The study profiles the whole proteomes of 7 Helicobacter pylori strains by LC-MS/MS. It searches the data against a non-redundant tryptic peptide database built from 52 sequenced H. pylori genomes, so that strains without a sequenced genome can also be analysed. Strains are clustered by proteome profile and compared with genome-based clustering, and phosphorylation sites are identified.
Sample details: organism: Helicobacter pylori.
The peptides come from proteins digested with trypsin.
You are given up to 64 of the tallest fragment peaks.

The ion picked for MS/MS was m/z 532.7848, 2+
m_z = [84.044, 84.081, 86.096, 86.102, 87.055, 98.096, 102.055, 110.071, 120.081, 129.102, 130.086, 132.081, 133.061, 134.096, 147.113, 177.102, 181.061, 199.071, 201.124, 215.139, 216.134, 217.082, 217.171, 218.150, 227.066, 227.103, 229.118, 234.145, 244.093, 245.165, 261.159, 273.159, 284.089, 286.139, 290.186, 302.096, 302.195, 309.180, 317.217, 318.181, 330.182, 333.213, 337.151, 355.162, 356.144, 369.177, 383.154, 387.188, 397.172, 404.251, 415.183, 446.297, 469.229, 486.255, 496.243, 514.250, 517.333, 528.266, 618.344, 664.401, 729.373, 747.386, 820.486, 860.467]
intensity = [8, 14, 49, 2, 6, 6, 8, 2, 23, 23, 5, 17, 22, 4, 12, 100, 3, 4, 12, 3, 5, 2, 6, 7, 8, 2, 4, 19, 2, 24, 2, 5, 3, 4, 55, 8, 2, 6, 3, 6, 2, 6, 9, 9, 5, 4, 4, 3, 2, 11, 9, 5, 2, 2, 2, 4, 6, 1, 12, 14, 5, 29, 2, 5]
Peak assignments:
- 84.044: immonium E-H2O
- 84.081: immonium K-NH3
- 86.096: immonium L/I
- 102.055: a1
- 120.081: immonium F
- 129.102: y1-H2O
- 130.086: y1-NH3
- 147.113: y1
- 201.124: y2-NH3
- 217.082: a2
- 218.150: y2
- 227.066: b2-H2O
- 284.089: b3-H2O
- 302.096: b3
- 317.217: y3
- 383.154: b4-H2O
- 404.251: y4
- 517.333: y5
- 664.401: y6
- 820.486: y8
Possible sequences:
1) EDGVFISVAK - 99%
Calculated mass: 1063.5550 Da | Intensity explained: 34% | Backbone bonds with an ion: 8 of 9 | From protein: Polyamine aminopropyltransferase (speE, O25503) | Location: 163-172 | Species: Helicobacter pylori | Measured neutral mass: 1063.555 Da | Residues the ladder does not order: E1-D2